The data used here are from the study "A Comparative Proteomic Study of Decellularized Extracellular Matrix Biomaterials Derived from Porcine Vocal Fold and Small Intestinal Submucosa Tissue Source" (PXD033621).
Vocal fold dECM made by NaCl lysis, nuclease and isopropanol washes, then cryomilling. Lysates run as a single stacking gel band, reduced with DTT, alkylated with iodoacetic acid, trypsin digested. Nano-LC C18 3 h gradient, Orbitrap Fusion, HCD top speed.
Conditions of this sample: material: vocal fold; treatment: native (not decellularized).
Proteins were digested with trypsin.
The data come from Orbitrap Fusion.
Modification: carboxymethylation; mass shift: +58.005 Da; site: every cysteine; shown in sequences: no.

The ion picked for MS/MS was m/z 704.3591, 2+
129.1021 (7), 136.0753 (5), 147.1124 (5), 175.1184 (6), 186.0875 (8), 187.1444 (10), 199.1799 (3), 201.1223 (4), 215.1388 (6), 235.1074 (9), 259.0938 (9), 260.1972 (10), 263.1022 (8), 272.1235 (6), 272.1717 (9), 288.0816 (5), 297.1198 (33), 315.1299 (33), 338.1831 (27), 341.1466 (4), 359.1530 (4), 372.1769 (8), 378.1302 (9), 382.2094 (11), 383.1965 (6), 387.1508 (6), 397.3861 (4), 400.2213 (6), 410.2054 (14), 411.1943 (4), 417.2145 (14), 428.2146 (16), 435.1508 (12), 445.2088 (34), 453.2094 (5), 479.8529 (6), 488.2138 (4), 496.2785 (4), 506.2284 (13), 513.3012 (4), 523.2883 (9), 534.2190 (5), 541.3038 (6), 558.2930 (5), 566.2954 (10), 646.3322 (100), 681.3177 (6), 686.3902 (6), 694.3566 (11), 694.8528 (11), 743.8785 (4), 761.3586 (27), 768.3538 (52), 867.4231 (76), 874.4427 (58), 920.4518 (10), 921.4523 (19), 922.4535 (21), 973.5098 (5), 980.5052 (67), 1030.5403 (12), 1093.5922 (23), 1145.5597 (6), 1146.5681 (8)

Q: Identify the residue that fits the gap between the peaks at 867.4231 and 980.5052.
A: The spacing of 113.0821 matches leucine or isoleucine (L/I), whose residue mass is 113.0841.

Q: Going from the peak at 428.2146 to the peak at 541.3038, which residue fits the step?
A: The gap equals 113.0892 and corresponds to leucine or isoleucine (L/I), which has a residue mass of 113.0841.

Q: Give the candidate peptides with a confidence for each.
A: {"EGQILVSDIDYR": "99%"}

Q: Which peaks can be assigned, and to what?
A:
- 136.0753: imm. Y
- 175.1184: y1
- 186.0875: internal-GQ
- 297.1198: b3-H2O
- 315.1299: b3
- 338.1831: y2
- 400.2213: a4
- 410.2054: b4-H2O
- 428.2146: b4
- 453.2094: y3
- 513.3012: a5
- 523.2883: b5-H2O
- 541.3038: b5
- 566.2954: y4
- 681.3177: y5
- 768.3538: y6
- 867.4231: y7
- 980.5052: y8
- 1093.5922: y9
Probable co-eluting peptide: FDDGVLDPNYPR [z=2] - b2 263.1022, y2 272.1717, b3 378.1302, b4 435.1508, b5 534.2190, y5 646.3322, y6 761.3586, y7 874.4427, y8 973.5098, y9 1030.5403, y10 1145.5597